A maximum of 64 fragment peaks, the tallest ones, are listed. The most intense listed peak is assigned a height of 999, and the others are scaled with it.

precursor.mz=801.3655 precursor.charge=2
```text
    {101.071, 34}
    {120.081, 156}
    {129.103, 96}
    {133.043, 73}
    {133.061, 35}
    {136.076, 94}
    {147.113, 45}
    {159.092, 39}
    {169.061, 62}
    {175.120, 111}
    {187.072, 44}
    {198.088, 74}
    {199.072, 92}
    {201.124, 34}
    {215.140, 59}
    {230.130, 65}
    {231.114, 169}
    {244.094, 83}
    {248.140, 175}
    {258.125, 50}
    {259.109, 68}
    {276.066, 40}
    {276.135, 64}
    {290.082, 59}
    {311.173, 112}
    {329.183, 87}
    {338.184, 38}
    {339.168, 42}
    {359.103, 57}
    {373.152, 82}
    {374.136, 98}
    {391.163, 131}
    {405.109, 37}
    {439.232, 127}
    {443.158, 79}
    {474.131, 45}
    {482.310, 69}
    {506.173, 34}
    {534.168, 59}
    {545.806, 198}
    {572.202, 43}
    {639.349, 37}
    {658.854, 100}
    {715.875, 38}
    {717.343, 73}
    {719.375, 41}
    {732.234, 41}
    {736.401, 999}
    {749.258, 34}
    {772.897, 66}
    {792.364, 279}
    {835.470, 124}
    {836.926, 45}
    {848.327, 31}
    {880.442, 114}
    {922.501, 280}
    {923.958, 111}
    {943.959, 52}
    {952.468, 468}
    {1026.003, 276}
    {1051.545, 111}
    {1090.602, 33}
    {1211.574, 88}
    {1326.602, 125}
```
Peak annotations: 175.120 [y1], 338.184 [y2], 439.232 [y3], 639.349 [y5], 736.401 [y6], 835.470 [y7], 922.501 [y8], 1051.545 [y9], 1211.574 [y10], 1326.602 [y11], 276.135 [b2], 391.163 [b3], 719.375 [y6-NH3], 258.125 [b2-H2O], 259.109 [b2-NH3], 373.152 [b3-H2O], 374.136 [b3-NH3], 534.168 [b4-NH3], 749.258 [b6-H2O], 848.327 [b7-H2O], 101.071 [a1], 248.140 [a2], 792.364 [p-H2O 2+], 201.124 [int(TV)], 276.066 [int(DC[+57.0215])], 290.082 [int(C[+57.0215]E)], 405.109 [int(DC[+57.0215]E)], 120.081 [immonium F], 133.043 [immonium C(cam)], 136.076 [immonium Y]
Best candidate: QFDC[+57.0215]ESVPTVTYR
Posterior probability: 0.99
Could also be: none
Modified residues: carbamidomethylation on C4
Precursor error: -1.7 ppm
Share of listed intensity explained: 55%
Bonds covered: 10 of 12
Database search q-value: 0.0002

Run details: Sample conditions: organism: mouse cecal microbiota; treatment: 100% U-13C glucose labelling; medium: deoxygenated M9 medium with 0.3 g/L sodium thioglycolate; setting: anaerobic incubation. enzyme=trypsin. Acquisition: HCD on Orbitrap Fusion Lumos.